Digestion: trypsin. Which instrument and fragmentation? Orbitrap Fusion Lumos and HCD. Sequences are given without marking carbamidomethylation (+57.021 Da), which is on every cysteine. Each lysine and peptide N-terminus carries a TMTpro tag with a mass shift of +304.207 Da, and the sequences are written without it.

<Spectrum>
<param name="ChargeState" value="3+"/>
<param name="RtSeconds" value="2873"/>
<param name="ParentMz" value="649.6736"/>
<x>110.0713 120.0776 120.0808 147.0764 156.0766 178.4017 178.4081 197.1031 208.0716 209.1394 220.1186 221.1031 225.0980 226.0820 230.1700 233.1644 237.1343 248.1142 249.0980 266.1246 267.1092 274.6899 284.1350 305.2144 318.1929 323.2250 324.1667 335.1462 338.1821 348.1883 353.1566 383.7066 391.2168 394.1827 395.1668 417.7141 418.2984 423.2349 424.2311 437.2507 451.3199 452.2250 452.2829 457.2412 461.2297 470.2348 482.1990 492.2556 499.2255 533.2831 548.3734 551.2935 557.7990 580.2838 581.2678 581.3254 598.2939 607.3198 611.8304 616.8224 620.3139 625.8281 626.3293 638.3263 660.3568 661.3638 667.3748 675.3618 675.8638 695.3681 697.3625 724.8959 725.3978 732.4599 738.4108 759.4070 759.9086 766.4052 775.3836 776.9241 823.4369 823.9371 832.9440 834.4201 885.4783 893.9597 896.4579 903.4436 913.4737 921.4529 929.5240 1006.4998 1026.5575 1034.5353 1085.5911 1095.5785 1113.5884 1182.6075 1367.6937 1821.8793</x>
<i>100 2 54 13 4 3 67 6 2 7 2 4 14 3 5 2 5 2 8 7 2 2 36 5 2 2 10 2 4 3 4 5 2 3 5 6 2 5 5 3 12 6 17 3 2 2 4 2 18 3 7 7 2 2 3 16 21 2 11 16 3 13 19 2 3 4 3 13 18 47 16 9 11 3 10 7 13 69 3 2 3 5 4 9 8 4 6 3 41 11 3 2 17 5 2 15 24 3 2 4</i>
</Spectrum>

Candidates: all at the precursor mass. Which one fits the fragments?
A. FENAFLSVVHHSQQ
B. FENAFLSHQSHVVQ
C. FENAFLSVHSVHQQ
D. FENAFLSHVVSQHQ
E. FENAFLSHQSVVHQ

FENAFLSHVVSQHQ, labeled D.

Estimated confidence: high, 99%
Assignments: imm H at 110.0713, imm F at 120.0808, y1+ at 147.0764, internal SH-CO at 197.1031, internal HV-CO at 209.1394, internal SH at 225.0980, internal HV at 237.1343, y2-H2O+ at 266.1246, y2-NH3+ at 267.1092, y2+ at 284.1350, cleaved tag at 305.2144, internal SHV at 324.1667, internal SQH-H2O at 335.1462, internal LSH at 338.1821, internal SQH at 353.1566, y3-H2O+ at 394.1827, y3-NH3+ at 395.1668, y7++ at 417.7141, internal SHVV at 423.2349, internal LSHV at 437.2507, y8-H2O++ at 452.2250, b1+ at 452.2829, y8++ at 461.2297, y4-NH3+ at 482.1990, y4+ at 499.2255, y5-H2O+ at 580.2838, y5-NH3+ at 581.2678, b2+ at 581.3254, y5+ at 598.2939, b8-H2O++ at 616.8224, b8++ at 625.8281, b8++ M+1 at 626.3293, a3+ at 667.3748, b9++ at 675.3618, b9++ M+1 at 675.8638, b3+ at 695.3681, y6+ at 697.3625, b10++ at 724.8959, b10++ M+1 at 725.3978, a4+ at 738.4108, b11-H2O++ at 759.4070, b4+ at 766.4052, b12-H2O++ at 823.4369, b12-H2O++ M+1 at 823.9371, y7+ at 834.4201, a5+ at 885.4783, y8-H2O+ at 903.4436, b5+ at 913.4737, y8+ at 921.4529, b6+ at 1026.5575, y9+ at 1034.5353, a7+ at 1085.5911, b7-H2O+ at 1095.5785, b7+ at 1113.5884